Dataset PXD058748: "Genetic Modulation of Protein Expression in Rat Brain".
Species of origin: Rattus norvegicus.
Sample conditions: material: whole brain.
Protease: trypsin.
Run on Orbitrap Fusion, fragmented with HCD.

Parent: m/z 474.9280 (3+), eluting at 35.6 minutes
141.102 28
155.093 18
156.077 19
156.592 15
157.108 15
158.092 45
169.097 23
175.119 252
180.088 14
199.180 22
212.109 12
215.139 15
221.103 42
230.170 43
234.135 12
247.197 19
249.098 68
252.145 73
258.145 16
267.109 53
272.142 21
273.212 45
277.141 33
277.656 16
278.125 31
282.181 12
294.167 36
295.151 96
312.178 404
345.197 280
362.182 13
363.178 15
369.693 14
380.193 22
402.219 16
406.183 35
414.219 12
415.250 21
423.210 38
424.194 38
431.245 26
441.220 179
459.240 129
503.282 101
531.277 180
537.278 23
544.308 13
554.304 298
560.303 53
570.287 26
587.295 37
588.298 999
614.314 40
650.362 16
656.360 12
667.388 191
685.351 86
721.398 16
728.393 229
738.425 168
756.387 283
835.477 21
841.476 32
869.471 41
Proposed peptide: [TMT6plex]-DWGPALLEHR
Confidence in the match: near certain
Not ruled out: none in contention
Theoretical neutral mass: 1421.7618 Da; Intensity explained: 86%; Backbone bonds with an ion: 9 of 9; Taxon: Rattus norvegicus; Precursor neutral mass: 1421.762 Da; Order not shown by the fragments: none
Fragment assignments: b3+ at 588.298, y2+ at 312.178, y4+ at 554.304, b5+ at 756.387, b1+ at 345.197, y1+ at 175.119, a5+ at 728.393, y5+ at 667.388, b2+ at 531.277, y3+ at 441.220, y6+ at 738.425, a2+ at 503.282, y2-NH3+ at 295.151, b4+ at 685.351, int EH-H2O at 249.098, int EH at 267.109, a3+ at 560.303, y1-NH3+ at 158.092, intact tag at 230.170, b6+ at 869.471, y3-H2O+ at 423.210, y3-NH3+ at 424.194, y2-H2O+ at 294.167, a6+ at 841.476, int PA-CO at 141.102, b3-H2O+ at 570.287, y4-NH3+ at 537.278, int PA at 169.097, int LEH at 380.193, y7+ at 835.477, y5-NH3+ at 650.362, y4++ at 277.656, y6-NH3+ at 721.398, y1-H2O+ at 157.108, y2++ at 156.592, int LEH-H2O at 362.182, int PAL at 282.181, y3-H2O++ at 212.109